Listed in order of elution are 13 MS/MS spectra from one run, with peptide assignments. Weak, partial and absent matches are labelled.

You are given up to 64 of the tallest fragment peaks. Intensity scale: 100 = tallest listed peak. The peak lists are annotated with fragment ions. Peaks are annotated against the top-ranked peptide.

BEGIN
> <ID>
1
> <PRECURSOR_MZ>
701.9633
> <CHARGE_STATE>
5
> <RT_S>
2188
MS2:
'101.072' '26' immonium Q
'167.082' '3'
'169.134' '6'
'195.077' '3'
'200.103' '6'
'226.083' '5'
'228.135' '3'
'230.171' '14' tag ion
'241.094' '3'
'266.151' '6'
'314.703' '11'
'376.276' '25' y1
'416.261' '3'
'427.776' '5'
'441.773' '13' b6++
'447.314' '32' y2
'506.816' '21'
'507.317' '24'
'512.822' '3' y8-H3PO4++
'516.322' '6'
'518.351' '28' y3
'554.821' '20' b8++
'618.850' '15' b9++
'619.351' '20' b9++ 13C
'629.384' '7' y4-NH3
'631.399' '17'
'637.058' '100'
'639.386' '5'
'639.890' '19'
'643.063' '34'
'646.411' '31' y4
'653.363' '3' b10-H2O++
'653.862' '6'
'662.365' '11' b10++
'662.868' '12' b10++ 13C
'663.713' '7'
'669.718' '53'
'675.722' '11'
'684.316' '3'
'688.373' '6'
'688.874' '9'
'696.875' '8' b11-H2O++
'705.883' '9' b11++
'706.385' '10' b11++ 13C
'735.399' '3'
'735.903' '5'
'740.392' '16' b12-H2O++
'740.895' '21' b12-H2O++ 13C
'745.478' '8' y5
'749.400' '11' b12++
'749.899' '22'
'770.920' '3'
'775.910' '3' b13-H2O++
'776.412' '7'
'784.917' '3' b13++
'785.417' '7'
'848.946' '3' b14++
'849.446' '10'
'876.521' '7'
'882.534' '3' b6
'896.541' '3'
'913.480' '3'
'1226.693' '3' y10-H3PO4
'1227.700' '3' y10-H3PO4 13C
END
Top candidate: (tmt)-ARPSQLPEQSSSAQQNGSVSDIS(ph)PVQAAK(tmt)
Estimated probability: 0.90
Alternative assignments: (tmt)-ARPSQLPEQSSSAQQNGSVS(ph)DISPVQAAK(tmt) (prob. 0.05)
Same sequence; the site is what is uncertain.
Calculated monoisotopic mass: 3504.7615 Da
From protein: Kinesin-like protein KIF2A (Kif2a, P28740)
Residues: 117-145

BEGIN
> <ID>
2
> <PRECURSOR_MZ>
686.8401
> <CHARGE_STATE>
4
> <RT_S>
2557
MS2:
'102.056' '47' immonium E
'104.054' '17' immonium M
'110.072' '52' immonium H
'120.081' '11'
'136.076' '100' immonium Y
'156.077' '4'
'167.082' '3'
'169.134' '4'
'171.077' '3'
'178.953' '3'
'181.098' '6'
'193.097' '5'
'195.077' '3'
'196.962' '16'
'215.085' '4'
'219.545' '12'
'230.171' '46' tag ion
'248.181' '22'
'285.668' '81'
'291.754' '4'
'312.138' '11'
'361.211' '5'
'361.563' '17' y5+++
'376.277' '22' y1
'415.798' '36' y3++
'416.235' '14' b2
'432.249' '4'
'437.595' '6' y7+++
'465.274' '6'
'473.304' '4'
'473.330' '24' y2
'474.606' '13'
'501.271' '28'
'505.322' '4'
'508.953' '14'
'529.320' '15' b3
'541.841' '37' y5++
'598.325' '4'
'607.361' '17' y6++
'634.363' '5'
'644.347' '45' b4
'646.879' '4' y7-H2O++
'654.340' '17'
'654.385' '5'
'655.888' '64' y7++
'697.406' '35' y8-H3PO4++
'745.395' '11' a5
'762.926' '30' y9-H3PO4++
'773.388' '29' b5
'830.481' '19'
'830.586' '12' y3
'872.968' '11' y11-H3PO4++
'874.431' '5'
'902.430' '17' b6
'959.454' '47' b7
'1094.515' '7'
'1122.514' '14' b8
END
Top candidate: (tmt)-GELDEEGYMT(ph)PMHDK(tmt)PK(tmt)
Estimated probability: 0.99
Calculated monoisotopic mass: 2743.3207 Da
From protein: Receptor tyrosine-protein kinase erbB-4 (Erbb4, Q61527)
Residues: 1143-1159

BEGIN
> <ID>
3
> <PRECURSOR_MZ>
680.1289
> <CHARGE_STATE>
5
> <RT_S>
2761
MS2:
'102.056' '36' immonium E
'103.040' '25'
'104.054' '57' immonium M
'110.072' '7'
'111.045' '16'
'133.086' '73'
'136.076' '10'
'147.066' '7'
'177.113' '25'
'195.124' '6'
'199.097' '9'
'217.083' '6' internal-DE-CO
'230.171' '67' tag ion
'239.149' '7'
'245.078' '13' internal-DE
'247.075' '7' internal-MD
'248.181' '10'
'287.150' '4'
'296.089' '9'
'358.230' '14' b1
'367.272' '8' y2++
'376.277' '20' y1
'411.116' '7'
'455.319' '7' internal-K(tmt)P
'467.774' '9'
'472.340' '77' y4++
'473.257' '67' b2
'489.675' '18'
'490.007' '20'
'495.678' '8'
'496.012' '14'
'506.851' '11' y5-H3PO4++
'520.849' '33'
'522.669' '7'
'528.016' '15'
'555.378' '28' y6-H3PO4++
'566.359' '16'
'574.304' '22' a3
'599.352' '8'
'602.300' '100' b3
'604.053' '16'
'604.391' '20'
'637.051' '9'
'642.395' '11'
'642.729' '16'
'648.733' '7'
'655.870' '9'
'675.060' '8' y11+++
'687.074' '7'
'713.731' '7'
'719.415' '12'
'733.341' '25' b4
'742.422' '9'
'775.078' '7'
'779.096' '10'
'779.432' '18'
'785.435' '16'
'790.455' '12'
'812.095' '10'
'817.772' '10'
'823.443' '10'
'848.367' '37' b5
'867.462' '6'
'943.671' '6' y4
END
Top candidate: (tmt)-QDEMDES(ph)DDDLDDK(tmt)PS(ph)PIK(tmt)K(tmt)
Estimated probability: 0.99
Calculated monoisotopic mass: 3395.5904 Da
From protein: Arf-GAP with SH3 domain, ANK repeat and PH domain-containing protein 1 (Asap1, Q9QWY8)
Residues: 726-745

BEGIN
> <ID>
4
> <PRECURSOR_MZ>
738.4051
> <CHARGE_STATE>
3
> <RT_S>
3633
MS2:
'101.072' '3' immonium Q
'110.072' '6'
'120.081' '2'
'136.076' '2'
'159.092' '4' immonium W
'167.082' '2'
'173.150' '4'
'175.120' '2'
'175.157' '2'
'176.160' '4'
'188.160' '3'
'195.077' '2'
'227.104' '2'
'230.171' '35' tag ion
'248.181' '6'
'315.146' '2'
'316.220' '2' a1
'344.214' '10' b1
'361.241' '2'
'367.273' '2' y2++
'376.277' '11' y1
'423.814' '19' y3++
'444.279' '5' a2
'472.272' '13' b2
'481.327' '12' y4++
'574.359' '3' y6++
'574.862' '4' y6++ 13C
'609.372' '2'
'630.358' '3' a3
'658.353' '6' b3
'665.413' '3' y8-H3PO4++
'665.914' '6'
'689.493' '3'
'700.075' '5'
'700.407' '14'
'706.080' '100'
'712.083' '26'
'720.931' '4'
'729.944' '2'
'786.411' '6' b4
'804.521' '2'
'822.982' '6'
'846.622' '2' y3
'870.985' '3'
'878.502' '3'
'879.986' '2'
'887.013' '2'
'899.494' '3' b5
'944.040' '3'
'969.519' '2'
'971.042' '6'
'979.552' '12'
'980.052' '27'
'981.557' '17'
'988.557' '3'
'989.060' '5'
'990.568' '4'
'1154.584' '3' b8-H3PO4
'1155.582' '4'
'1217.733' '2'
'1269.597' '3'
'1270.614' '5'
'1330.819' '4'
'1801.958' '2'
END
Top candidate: (tmt)-NQWQLS(ph)ADDLK(tmt)K(tmt)
Estimated probability: 0.99
Calculated monoisotopic mass: 2212.1862 Da
From protein: 2',3'-cyclic-nucleotide 3'-phosphodiesterase (Cnp, P16330)
Residues: 164-175

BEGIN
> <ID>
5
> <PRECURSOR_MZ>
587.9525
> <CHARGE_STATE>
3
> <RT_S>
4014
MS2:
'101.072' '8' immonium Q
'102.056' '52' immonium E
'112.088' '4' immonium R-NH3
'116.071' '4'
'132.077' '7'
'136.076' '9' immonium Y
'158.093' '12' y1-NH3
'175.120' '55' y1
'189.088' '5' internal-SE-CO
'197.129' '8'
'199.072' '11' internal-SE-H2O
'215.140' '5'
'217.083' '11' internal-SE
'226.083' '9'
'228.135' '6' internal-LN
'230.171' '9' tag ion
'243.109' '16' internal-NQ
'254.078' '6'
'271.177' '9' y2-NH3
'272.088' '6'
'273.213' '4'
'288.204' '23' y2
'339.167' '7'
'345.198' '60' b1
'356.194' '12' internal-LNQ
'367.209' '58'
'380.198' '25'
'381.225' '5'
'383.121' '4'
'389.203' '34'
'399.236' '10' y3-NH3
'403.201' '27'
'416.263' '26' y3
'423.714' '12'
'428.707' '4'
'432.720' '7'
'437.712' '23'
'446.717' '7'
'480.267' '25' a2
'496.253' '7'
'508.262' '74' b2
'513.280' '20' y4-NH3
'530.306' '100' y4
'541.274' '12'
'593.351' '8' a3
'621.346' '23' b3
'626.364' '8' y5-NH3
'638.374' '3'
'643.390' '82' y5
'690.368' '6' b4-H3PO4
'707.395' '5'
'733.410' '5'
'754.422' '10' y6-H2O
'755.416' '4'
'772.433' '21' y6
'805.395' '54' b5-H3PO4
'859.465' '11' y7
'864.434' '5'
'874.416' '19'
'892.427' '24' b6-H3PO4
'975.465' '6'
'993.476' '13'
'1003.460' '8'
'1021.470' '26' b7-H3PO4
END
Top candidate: (tmt)-DYLS(ph)DSELNQLR
Estimated probability: 0.99
Calculated monoisotopic mass: 1760.8185 Da
From protein: Protein bassoon (Bsn, O88737)
Residues: 3019-3030

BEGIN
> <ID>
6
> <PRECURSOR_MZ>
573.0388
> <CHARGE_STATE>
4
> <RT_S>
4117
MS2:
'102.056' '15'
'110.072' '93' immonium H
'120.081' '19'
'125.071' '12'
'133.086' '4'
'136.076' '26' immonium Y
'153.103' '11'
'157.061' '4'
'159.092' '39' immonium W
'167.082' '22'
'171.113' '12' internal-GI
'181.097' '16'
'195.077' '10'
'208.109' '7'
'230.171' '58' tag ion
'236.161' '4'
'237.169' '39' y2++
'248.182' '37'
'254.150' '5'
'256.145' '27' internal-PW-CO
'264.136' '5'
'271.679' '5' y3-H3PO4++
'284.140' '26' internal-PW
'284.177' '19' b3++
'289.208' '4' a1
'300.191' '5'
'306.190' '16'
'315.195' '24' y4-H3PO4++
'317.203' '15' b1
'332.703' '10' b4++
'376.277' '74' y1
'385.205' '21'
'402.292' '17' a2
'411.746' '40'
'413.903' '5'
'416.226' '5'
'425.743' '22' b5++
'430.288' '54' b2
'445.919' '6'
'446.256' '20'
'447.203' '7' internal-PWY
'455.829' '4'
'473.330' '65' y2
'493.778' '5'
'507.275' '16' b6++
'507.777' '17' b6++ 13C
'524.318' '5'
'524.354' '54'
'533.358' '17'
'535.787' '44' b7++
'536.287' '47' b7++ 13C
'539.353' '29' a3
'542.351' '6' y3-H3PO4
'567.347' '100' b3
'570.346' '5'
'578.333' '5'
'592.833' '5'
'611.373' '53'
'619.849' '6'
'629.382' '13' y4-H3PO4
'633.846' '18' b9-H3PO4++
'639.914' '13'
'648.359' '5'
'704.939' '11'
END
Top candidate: (tmt)-SLHPWYGIT(ph)PTSS(ph)PK(tmt)
Estimated probability: 0.95
Calculated monoisotopic mass: 2288.1049 Da
From protein: MICAL-like protein 1 (Micall1, Q8BGT6)
Residues: 469-483

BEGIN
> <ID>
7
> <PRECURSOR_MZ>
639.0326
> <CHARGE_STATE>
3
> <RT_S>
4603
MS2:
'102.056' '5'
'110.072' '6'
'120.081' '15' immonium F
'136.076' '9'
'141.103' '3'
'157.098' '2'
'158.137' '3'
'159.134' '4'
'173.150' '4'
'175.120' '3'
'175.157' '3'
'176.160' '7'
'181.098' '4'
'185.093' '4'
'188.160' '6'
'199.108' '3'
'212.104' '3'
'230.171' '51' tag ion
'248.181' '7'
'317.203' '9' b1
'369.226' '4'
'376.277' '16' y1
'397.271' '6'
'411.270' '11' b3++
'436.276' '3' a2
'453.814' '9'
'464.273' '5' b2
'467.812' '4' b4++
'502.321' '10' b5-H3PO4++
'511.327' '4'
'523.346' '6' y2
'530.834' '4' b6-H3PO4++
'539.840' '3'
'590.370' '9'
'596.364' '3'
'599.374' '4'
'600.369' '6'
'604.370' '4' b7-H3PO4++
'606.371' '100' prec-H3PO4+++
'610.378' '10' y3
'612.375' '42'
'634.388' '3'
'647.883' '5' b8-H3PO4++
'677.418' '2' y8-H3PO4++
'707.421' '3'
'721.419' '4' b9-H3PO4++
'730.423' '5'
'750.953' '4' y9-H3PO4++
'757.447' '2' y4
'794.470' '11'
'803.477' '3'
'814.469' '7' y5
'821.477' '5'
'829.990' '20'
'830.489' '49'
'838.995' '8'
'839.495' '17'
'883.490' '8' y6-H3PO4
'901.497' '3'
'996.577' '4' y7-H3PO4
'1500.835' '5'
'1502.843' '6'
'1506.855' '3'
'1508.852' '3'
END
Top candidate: (tmt)-SFK(tmt)LS(ph)GFSFK(tmt)
Estimated probability: 0.99
Calculated monoisotopic mass: 1914.0625 Da
From protein: Myristoylated alanine-rich C-kinase substrate (Marcks, P26645)
Residues: 156-165

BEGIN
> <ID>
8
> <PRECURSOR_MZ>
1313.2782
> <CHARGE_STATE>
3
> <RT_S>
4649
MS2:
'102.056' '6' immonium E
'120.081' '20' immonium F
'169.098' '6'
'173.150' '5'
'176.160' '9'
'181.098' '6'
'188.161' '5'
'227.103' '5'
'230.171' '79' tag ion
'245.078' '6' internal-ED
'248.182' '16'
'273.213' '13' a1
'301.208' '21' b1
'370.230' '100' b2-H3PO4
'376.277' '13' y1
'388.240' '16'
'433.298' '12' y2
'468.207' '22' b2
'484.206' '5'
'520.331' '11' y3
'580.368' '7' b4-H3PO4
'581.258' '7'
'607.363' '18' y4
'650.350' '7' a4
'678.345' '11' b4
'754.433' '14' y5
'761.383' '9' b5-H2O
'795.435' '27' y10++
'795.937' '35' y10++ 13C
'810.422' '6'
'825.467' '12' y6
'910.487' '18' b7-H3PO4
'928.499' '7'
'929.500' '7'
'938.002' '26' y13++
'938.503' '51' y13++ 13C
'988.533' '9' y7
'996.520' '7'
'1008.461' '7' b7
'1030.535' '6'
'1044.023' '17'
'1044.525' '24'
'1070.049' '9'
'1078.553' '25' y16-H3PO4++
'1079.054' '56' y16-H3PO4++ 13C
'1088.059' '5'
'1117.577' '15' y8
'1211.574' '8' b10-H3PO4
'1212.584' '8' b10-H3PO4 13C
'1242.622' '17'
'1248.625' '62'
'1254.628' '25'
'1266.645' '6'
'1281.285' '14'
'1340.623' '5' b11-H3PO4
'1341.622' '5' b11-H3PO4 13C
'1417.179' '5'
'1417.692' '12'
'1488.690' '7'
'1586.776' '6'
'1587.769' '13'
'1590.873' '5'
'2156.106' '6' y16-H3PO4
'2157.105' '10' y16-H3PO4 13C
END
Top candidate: (tmt)-AS(ph)PITNDGEDEFVPS(ph)DGLDK(tmt)DEYAFSSGK(tmt)
Estimated probability: 0.99
Calculated monoisotopic mass: 3936.7840 Da
From protein: DNA topoisomerase 2-beta (Top2b, Q64511)
Residues: 1386-1414

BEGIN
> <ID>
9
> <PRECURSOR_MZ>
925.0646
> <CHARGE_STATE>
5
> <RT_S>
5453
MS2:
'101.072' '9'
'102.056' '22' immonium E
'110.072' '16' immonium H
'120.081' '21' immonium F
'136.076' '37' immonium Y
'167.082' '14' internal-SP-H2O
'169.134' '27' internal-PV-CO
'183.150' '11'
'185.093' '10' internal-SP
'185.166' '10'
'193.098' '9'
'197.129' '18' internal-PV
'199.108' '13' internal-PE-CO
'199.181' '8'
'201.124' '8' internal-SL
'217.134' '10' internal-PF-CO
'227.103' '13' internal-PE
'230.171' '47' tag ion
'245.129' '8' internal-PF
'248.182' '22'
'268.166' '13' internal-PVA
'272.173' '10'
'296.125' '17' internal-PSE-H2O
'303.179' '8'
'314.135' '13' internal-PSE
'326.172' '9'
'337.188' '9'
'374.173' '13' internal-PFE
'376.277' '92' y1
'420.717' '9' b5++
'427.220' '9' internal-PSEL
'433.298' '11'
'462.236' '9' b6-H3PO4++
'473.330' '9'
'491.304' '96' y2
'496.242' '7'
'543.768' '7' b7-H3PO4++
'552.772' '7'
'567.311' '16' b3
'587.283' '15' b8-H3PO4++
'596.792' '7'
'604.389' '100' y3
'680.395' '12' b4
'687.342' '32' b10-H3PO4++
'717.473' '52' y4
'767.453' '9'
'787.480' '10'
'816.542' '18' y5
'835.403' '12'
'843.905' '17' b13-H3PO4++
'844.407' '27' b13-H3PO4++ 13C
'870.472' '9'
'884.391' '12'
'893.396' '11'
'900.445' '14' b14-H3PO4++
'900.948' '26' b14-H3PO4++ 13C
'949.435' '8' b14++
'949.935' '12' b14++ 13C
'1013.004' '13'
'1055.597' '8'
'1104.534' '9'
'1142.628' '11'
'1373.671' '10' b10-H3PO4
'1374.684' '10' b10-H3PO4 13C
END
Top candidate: (tmt)-AEHIC(cam)T(ph)YSLSPSELPVASVEK(tmt)DS(ph)PESPFEVIIDK(tmt)
Estimated probability: 0.25
Alternative assignments: (tmt)-AEHIC(cam)T(ph)YSLSPSELPVASVEK(tmt)DSPES(ph)PFEVIIDK(tmt) (prob. 0.20); (tmt)-AEHIC(cam)TYS(ph)LSPSELPVASVEK(tmt)DS(ph)PESPFEVIIDK(tmt) (prob. 0.15); (tmt)-AEHIC(cam)TYS(ph)LSPSELPVASVEK(tmt)DSPES(ph)PFEVIIDK(tmt) (prob. 0.10)
Same sequence; the site is what is uncertain.

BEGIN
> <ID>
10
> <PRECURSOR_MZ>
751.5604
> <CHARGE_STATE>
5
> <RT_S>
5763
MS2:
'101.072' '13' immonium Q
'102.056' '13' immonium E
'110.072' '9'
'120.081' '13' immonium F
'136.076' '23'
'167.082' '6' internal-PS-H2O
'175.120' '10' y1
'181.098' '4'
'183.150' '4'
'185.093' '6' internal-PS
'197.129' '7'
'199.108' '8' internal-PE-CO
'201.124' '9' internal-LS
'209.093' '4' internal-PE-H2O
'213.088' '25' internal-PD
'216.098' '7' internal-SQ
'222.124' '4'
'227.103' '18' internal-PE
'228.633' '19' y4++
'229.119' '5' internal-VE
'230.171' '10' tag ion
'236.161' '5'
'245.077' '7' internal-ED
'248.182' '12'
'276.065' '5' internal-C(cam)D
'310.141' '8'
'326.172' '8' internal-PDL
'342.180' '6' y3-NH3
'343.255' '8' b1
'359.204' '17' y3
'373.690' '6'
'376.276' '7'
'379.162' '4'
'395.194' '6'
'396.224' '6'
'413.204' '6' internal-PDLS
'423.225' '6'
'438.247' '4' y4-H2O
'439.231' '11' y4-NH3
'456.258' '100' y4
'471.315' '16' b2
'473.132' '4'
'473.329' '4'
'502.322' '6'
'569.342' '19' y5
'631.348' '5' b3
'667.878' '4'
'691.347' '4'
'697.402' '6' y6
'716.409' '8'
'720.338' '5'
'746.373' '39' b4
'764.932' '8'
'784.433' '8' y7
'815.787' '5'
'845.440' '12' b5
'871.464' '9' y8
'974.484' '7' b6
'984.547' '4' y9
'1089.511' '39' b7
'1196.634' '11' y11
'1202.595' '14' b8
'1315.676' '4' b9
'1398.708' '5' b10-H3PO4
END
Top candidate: (tmt)-LQC(cam)DVEDIIT(ph)PEPETS(ph)PPFPDLSSQLPPSR
Estimated probability: 0.70
Alternative assignments: (tmt)-LQC(cam)DVEDIIT(ph)PEPET(ph)SPPFPDLSSQLPPSR (prob. 0.15); (tmt)-LQC(cam)DVEDIITPEPET(ph)S(ph)PPFPDLSSQLPPSR (prob. 0.10)
Same sequence; the site is what is uncertain.
From protein: Syntaxin-binding protein 5-like (Stxbp5l, Q5DQR4)
Residues: 558-587

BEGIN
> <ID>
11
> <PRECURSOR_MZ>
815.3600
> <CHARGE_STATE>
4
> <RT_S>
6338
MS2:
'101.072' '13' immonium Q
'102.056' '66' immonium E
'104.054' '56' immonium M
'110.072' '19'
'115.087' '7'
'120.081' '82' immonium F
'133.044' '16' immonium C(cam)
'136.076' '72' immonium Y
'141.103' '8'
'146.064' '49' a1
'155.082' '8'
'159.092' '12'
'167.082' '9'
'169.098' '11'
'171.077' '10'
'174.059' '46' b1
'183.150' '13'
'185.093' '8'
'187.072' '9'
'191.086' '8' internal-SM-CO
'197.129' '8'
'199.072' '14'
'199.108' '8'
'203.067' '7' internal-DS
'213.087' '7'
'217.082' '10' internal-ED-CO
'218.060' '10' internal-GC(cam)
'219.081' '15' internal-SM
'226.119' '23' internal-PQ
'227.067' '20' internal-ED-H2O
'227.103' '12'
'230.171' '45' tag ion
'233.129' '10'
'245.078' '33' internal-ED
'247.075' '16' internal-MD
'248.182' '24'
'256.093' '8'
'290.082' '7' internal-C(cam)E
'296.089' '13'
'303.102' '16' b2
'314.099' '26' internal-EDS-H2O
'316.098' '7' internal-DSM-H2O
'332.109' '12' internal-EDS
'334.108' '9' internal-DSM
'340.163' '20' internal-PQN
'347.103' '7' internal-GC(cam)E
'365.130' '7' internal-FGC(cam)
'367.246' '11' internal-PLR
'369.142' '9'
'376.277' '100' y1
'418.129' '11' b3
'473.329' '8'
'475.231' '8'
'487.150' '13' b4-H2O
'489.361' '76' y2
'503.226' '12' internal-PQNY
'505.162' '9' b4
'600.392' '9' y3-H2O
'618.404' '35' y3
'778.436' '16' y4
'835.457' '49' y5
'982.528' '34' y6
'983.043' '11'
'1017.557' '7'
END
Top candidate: (ac)-MEDSMDMDMS(ph)PLRPQNYLFGC(cam)ELK(tmt)
Estimated probability: 0.80

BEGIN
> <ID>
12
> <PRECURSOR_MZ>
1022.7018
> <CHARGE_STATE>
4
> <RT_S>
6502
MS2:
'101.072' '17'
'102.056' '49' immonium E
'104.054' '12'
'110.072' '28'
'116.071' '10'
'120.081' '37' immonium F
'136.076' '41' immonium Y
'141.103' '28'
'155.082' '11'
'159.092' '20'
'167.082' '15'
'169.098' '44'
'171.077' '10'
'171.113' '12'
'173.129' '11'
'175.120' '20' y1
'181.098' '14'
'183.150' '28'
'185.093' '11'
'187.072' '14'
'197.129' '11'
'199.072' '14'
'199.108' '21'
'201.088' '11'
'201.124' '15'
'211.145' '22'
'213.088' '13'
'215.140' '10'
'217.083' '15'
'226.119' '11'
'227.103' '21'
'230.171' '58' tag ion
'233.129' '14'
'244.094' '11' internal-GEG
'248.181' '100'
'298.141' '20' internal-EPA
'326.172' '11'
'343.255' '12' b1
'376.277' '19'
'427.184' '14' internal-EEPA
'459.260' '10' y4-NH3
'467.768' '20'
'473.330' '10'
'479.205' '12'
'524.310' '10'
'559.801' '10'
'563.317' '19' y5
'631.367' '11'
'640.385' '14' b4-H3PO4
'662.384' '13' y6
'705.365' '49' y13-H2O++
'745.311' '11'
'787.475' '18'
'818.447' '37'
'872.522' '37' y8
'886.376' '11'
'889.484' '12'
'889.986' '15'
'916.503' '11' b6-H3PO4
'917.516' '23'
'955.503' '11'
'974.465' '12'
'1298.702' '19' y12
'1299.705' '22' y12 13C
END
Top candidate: (tmt)-LIS(ph)DFEDT(ph)DGEGGAYTDNELEEPAEEPLVSSITR
Estimated probability: 0.25
Alternative assignments: (tmt)-LIS(ph)DFEDTDGEGGAY(ph)TDNELEEPAEEPLVSSITR (prob. 0.15); (tmt)-LIS(ph)DFEDTDGEGGAYT(ph)DNELEEPAEEPLVSSITR (prob. 0.15)
Same sequence; the site is what is uncertain.

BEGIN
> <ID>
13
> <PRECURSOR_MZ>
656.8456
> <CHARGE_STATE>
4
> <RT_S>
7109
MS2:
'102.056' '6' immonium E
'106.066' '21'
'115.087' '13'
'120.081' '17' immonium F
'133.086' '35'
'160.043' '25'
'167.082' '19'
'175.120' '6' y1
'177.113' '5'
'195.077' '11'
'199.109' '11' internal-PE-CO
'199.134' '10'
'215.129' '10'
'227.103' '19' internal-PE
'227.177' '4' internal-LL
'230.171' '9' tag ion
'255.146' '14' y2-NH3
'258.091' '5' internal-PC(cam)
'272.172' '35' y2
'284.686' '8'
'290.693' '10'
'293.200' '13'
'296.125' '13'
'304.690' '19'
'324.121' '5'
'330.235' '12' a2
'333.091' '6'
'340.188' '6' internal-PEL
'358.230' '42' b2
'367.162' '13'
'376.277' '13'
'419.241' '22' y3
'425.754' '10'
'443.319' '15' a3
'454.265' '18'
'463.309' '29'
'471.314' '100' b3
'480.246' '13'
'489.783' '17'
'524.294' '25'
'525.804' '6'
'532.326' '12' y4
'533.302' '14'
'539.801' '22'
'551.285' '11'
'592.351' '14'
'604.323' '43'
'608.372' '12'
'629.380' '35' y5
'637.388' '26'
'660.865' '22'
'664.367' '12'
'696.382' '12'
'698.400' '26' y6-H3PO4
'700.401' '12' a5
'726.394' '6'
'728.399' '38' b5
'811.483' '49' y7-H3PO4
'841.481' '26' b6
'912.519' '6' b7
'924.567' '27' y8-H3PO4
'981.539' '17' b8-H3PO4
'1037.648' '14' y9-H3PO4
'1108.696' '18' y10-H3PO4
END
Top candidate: (tmt)-GALPC(cam)LAS(ph)PELALLLS(ph)PLFPR
Estimated probability: 0.99
Calculated monoisotopic mass: 2623.3453 Da
From protein: Isoform 3 of AP-4 complex accessory subunit RUSC1 (Rusc1, Q8BG26-3)
Residues: 521-541

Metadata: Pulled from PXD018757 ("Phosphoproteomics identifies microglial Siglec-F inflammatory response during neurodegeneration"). The sample was prepared from Mus musculus. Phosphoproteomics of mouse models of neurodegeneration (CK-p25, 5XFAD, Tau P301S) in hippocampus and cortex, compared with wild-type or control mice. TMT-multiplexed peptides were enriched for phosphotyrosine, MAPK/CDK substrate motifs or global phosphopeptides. Conditions of this sample: method: TMT labelled, phosphopeptide enrichment, LC-MS/MS. Proteolytic enzyme: trypsin. Fragmentation mode: HCD.